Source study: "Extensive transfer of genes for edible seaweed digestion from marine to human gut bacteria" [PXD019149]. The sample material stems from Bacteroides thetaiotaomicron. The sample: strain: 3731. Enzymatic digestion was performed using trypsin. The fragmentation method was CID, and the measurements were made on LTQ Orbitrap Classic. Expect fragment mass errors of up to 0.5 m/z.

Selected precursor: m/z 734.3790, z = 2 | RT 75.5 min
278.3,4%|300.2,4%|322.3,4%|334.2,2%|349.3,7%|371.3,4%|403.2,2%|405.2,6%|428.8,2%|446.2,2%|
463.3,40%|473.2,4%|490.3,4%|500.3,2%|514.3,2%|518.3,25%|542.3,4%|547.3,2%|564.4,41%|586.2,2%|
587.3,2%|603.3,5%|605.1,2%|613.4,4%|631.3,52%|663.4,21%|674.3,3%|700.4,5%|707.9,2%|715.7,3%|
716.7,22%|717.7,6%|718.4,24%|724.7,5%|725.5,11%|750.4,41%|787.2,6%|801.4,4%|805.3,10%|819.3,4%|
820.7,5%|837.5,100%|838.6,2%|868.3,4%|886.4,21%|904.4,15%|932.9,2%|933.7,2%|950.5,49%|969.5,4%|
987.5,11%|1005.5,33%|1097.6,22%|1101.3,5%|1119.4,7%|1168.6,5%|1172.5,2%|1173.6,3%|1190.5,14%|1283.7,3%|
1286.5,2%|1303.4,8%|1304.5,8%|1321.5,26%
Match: ALDAFISSVTNAMK
Match probability: 99%
Mods: none | Elemental formula: C64H106N16O21S | Explained intensity: 83% | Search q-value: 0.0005 | Source protein: DNA-binding protein HU-beta (hupB, A0A0P0EZV0) | Residues: 24-37 | Protein's organism: Bacteroides thetaiotaomicron | Residues whose order the peaks leave open: A1-L2
Matched peaks:
y8	837.5
b6	631.3
y9	950.5
y5	564.4
y7	750.4
y4	463.3
b10	1005.5
b13	1321.5
b5	518.3
b7	718.4
y10	1097.6
y6	663.4
b9-H2O	886.4
b9	904.4
b12	1190.5
b10-H2O	987.5
prec-H2O²⁺	725.5
b8	805.3
b11	1119.4
y3	349.3
a6	603.3
b7-H2O	700.4
y11	1168.6
y2	278.3
b3	300.2
b4	371.3
b6-H2O	613.4
a5	490.3
y8-H2O	819.3
y12	1283.7
b12-NH3	1173.6
y4-NH3	446.2
y8 isotope	838.6
b5-H2O	500.3